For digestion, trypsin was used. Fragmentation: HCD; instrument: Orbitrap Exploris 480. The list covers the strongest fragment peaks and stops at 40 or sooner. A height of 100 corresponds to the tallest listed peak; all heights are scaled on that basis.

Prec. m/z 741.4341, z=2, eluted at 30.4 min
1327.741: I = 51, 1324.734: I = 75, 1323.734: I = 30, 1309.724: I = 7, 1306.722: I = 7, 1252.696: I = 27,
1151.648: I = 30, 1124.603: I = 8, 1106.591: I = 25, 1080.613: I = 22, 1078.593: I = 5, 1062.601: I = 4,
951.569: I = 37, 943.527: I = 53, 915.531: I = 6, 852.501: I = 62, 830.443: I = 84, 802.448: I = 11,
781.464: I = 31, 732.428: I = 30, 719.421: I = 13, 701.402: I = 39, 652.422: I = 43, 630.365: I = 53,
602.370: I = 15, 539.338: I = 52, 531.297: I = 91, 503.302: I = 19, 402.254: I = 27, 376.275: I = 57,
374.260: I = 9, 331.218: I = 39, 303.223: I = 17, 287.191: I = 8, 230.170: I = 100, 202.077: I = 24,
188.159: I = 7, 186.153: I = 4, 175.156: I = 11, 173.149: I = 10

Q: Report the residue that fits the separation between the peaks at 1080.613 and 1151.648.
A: For a gap of 71.035, the match is alanine (A), with residue mass 71.037.

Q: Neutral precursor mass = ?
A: Take the m/z, subtract 1.00728, multiply what remains by 2, and you get 1480.854 Da.

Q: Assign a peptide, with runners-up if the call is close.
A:
  [TMT6plex]-TAEVAELYK[TMT6plex] (prob. 99%)

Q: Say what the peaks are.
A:
ion	m/z
cleaved tag	230.170
b3	531.297
b6	830.443
y5	852.501
y1	376.275
b4	630.365
b7	943.527
y2	539.338
y3	652.422
b5	701.402
b1	331.218
y6	951.569
y4	781.464
y8	1151.648
precursor-H2O++	732.428
b2	402.254
b8	1106.591
y7	1080.613
a3	503.302
a1	303.223
a4	602.370
a6	802.448
a2	374.260
a7	915.531
a8	1078.593
y7-H2O	1062.601

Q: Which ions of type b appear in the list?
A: b1, b2, b3, b4, b5, b6, b7 and b8.

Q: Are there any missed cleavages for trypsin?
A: Missed sites: 0.

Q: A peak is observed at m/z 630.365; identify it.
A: At m/z 630.365: b4, corresponding to the first 4 residues (TAEV), charge 1+.

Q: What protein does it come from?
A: Adenylate kinase (adk, A0A411DQV6, Chryseobacterium indologenes), residues 155 to 163; the same sequence is also encoded elsewhere (other genes: 1).